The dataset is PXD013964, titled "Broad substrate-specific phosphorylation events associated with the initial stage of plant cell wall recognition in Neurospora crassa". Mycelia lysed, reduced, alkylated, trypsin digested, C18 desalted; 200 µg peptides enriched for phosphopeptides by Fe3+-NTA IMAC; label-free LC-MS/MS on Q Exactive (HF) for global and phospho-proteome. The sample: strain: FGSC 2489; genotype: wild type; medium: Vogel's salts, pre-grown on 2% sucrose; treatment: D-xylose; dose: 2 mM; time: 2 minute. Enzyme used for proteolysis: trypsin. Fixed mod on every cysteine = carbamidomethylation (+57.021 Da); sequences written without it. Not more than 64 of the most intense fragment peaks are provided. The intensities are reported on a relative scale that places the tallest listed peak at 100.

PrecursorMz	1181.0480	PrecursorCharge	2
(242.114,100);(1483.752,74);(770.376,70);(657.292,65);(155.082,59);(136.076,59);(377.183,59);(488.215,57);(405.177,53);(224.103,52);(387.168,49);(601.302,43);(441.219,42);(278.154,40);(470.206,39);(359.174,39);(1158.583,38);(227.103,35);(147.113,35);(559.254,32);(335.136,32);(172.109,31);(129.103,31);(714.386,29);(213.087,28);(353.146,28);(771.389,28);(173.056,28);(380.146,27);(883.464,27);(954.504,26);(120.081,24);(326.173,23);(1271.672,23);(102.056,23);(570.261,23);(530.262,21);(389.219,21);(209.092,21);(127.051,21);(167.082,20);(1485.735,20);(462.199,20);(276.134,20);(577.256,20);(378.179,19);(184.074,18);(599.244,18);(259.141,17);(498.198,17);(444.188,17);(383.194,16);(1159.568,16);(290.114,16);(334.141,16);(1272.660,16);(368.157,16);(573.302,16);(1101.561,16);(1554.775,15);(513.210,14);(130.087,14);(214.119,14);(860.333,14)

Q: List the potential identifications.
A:
1. GDEPGSYTAPDLGFAILSEYMK, 99%

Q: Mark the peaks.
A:
| m/z | ion |
|---|---|
| 102.056 | imm E |
| 120.081 | imm F |
| 129.103 | y1-H2O |
| 130.087 | y1-NH3 |
| 136.076 | imm Y |
| 147.113 | y1 |
| 173.056 | b2 |
| 224.103 | internal PGS-H2O |
| 242.114 | internal PGS |
| 276.134 | internal GFA |
| 278.154 | y2 |
| 326.173 | internal PDL |
| 380.146 | internal SEY |
| 383.194 | internal PDLG |
| 389.219 | internal LGFA |
| 405.177 | internal PGSY |
| 441.219 | y3 |
| 530.262 | internal PDLGF |
| 570.261 | y4 |
| 601.302 | internal PDLGFA |
| 657.292 | y5 |
| 770.376 | y6 |
| 883.464 | y7 |
| 954.504 | y8 |
| 1101.561 | y9 |
| 1158.583 | y10 |
| 1271.672 | y11 |
| 1483.752 | y13 |
| 1554.775 | y14 |

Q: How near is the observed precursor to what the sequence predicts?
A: With a calculated m/z of 1181.0514, the error comes to -2.9 ppm.

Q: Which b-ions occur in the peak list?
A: b2.